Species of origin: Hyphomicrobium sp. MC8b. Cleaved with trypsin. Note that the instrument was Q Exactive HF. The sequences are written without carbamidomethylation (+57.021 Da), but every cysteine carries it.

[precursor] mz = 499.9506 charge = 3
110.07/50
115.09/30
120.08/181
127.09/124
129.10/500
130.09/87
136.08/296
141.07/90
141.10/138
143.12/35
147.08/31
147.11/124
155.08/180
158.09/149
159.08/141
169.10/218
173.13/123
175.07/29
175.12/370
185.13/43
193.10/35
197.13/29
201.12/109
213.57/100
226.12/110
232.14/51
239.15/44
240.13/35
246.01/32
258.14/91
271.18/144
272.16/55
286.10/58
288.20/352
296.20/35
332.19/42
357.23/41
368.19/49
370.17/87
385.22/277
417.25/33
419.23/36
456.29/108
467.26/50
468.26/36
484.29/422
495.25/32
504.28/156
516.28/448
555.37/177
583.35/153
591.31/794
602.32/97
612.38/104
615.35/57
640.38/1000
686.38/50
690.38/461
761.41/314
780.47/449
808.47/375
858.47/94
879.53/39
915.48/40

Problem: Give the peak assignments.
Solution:
| m/z | ion |
|---|---|
| 120.08 | b2-NH3++ |
| 127.09 | int GP-CO |
| 141.10 | int PA-CO |
| 147.08 | int SS-CO |
| 155.08 | int GP |
| 158.09 | y1-NH3+ |
| 169.10 | int PA |
| 175.07 | int SS |
| 175.12 | y1+ |
| 226.12 | int GPA |
| 239.15 | b2-NH3+ |
| 240.13 | int AVS-H2O |
| 258.14 | int AVS |
| 271.18 | y2-NH3+ |
| 288.20 | y2+ |
| 357.23 | a3+ |
| 368.19 | b3-NH3+ |
| 385.22 | b3+ |
| 417.25 | y3+ |
| 456.29 | a4+ |
| 467.26 | b4-NH3+ |
| 484.29 | b4+ |
| 504.28 | y4+ |
| 583.35 | b5+ |
| 591.31 | y5+ |
| 612.38 | a6+ |
| 640.38 | b6+ |
| 690.38 | y6+ |
| 761.41 | y7+ |
| 780.47 | a8+ |
| 808.47 | b8+ |
| 858.47 | y8+ |
| 915.48 | y9+ |

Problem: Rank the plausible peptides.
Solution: RVEVVGPAVSSELR (99%)

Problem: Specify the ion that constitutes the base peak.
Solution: The peak at m/z 640.38 is assigned to b6+, which represents the first 6 residues (RVEVVG), charge 1+.

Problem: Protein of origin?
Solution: Protein-export membrane protein SecF (secF, A0A1I7NEQ1, Hyphomicrobium facile), residues 130 to 143 (not unique: other genes encoding it, 1).

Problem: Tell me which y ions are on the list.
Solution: y1, y2, y3, y4, y5, y6, y7, y8 and y9.